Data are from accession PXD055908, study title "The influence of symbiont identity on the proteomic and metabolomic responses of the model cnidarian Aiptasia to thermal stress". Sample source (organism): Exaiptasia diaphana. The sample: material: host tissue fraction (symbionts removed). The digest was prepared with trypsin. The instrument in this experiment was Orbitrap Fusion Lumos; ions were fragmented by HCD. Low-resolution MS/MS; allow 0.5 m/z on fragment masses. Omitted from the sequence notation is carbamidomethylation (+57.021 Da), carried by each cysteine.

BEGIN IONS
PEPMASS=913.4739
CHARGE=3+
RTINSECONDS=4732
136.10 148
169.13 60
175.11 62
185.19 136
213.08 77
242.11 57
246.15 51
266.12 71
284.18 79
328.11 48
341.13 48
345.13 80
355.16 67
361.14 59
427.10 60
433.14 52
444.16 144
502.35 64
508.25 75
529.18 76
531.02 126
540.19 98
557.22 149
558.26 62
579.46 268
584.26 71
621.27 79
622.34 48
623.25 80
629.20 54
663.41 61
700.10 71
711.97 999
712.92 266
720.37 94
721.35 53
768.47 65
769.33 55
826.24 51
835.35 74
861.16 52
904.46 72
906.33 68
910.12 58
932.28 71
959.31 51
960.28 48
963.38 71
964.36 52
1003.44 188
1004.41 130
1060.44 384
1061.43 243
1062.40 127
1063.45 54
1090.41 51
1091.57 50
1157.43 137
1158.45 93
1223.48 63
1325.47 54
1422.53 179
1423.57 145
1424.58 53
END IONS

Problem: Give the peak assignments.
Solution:
mz,ion
175.11,y1 +R
361.14,y3 +VS
623.25,y5 +FD
835.35,y7 +PD
963.38,y8 +K
1060.44,y9 +P
531.02,y9^2+
1157.43,y10 +P
579.46,y10^2+
1325.47,y12 +PA
663.41,y12^2+
1422.53,y13 +P
711.97,y13^2+
768.47,y14^2+ +I
910.12,y17^2+ +GII
213.08,b2 +LV
328.11,b3 +D
557.22,b5 +ND
1090.41,b10
540.19,b5-17
959.31,b9-18
185.19,a2
529.18,a5
136.10,immonium Y
558.26,b5 isotope
964.36,y8 isotope
1061.43,y9 isotope
1158.45,y10 isotope
1423.57,y13 isotope

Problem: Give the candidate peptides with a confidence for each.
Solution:
#1 LVDNDEYAGIIIPPAPPKPDFDVSR 0.99

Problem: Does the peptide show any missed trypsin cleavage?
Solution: Zero.

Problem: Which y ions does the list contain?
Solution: y1, y3, y5, y7, y8, y9, y10, y12, y13, y14 and y17.